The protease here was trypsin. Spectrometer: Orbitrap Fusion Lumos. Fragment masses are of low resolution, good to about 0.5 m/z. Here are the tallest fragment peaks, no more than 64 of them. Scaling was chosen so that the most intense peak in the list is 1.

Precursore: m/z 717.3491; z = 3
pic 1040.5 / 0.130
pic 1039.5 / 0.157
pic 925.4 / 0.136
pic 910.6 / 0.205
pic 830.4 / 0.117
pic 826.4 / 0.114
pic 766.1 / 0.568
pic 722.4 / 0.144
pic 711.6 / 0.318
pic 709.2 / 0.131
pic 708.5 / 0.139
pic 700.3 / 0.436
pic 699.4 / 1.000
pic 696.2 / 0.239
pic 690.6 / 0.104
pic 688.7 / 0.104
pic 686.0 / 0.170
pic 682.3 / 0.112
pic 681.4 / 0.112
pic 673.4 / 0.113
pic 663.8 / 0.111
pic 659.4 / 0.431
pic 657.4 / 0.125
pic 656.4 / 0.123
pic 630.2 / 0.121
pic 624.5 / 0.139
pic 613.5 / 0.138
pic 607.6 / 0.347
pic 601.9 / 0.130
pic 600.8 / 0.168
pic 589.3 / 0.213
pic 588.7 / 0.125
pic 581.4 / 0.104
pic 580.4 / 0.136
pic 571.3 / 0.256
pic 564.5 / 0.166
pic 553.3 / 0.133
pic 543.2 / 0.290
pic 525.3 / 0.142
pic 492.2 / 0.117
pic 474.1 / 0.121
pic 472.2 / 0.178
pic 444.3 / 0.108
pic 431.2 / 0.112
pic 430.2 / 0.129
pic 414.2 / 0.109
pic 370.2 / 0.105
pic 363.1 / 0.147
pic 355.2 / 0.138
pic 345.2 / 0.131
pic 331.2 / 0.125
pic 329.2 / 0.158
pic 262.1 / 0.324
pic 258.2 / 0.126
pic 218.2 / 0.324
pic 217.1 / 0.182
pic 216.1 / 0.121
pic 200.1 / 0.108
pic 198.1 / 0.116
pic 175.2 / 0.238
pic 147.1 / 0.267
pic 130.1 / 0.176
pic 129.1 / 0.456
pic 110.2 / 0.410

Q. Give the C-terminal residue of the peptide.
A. Lysine, K.

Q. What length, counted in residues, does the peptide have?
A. The peptide has 19 residues.

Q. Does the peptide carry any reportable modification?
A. Reportable modification: yes; oxidation on M1.

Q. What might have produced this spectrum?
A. M[Oxidation]NTEKPSVAHNVDHNEIAK (prob. 99%)

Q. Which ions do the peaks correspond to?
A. 110.2 [Imm-H] | 129.1 [y1-H2O] | 147.1 [y1] | 200.1 [y2-H2O] | 218.2 [y2] | 262.1 [b2] | 331.2 [y3] | 363.1 [b3] | 492.2 [b4] | 607.6 [b16 3+] | 613.5 [b11 2+] | 624.5 [y11 2+] | 699.4 [b6-H2O] | 700.3 [b6-H2O isotope] | 766.1 [y14 2+] | 826.4 [y7] | 830.4 [y15 2+] | 910.6 [b16 2+] | 925.4 [y8] | 1039.5 [y9] | 1040.5 [y9 isotope]

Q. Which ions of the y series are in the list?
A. y1, y2, y3, y7, y8, y9, y11, y14 and y15.